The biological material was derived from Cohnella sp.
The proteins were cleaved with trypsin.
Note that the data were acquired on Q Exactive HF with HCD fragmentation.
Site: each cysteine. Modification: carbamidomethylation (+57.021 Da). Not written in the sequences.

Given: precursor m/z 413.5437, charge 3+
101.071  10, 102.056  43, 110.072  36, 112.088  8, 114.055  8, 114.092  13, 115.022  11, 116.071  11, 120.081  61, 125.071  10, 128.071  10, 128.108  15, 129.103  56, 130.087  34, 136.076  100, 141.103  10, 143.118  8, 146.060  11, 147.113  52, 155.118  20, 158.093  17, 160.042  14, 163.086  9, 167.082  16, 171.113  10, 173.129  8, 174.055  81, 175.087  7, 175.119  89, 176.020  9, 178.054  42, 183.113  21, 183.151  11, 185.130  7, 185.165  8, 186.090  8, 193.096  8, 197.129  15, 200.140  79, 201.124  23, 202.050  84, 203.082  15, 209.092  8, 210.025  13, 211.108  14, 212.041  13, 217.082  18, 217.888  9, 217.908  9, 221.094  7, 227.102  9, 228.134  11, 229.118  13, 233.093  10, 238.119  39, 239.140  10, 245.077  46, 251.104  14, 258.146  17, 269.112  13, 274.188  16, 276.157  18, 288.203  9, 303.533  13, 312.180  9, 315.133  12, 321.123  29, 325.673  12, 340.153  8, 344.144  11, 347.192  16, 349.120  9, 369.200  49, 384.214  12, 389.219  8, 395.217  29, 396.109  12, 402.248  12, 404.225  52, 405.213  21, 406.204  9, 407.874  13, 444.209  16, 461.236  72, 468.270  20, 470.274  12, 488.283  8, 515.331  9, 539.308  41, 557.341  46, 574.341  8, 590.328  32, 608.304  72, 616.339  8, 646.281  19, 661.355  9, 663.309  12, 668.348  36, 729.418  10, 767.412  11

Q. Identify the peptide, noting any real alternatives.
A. NIDEVQ(+0.98)AVGHR (very strong, 99%)

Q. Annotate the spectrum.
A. [(102.056, "imm. E"), (110.072, "imm. H"), (112.088, "imm. R-NH3"), (158.093, "y1-NH3"), (175.119, "y1"), (200.140, "a2"), (211.108, "b2-NH3"), (228.134, "b2"), (312.180, "y2"), (369.200, "y3"), (384.214, "y7++"), (407.874, "parent-NH3+++"), (468.270, "y4"), (539.308, "y5"), (668.348, "y6"), (767.412, "y7")]